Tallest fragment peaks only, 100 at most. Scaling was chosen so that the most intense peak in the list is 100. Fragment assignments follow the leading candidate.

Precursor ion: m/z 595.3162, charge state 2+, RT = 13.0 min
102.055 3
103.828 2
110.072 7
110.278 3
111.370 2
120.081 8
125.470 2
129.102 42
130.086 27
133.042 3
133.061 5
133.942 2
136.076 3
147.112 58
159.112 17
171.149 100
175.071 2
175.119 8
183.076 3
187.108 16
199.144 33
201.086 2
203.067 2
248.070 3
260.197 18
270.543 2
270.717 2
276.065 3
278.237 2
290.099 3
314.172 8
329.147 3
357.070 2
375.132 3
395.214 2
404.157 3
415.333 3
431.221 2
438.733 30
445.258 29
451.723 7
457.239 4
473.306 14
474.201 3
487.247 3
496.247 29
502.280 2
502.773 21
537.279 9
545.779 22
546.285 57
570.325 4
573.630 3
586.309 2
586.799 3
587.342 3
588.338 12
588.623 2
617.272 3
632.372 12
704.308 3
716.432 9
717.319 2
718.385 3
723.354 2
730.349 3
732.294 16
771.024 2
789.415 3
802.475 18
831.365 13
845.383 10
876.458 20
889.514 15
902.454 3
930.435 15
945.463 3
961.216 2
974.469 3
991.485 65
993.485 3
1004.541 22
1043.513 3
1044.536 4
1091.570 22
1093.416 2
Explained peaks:
m/z 129.102: y1-H2O
m/z 130.086: y1-NH3
m/z 133.042: C(cam) immonium
m/z 147.112: y1
m/z 171.149: a2
m/z 199.144: b2
m/z 248.070: internal-DC[+57.0215]-CO
m/z 260.197: y2
m/z 276.065: internal-DC[+57.0215]
m/z 314.172: b3
m/z 329.147: internal-DNV
m/z 375.132: internal-VDC[+57.0215]
m/z 404.157: internal-DC[+57.0215]K
m/z 438.733: y7²⁺
m/z 457.239: internal-KDNV
m/z 473.306: y4
m/z 474.201: b4
m/z 487.247: y8-H2O²⁺
m/z 496.247: y8²⁺
m/z 545.779: y9²⁺
m/z 570.325: y5-H2O
m/z 586.309: prec-H2O²⁺
m/z 586.799: prec-NH3²⁺
m/z 588.338: y5
m/z 716.432: y6
m/z 717.319: b6
m/z 831.365: b7
m/z 876.458: y7
m/z 930.435: b8
m/z 974.469: y8-NH3
m/z 991.485: y8
m/z 1043.513: b9
ID: VVDC[+57.0215]KDNVIK
Estimated probability: 99%
Other contenders: none
Modifications: carbamidomethylation on C4 | Molecular formula: C50H88N14O17S | Calculated monoisotopic mass: 1188.6173 Da | Source protein: Dynein regulatory complex subunit 2 (CCDC65, Q8IXS2) | Location: 91-100 | Species: Homo sapiens | Measured neutral mass: 1188.618 Da | Stretches of unproven order: none

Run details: The specimen is from Homo sapiens. Sample conditions: material: ejaculated spermatozoa. Peptides were generated by digestion with trypsin. Tandem mass spectra were obtained by HCD.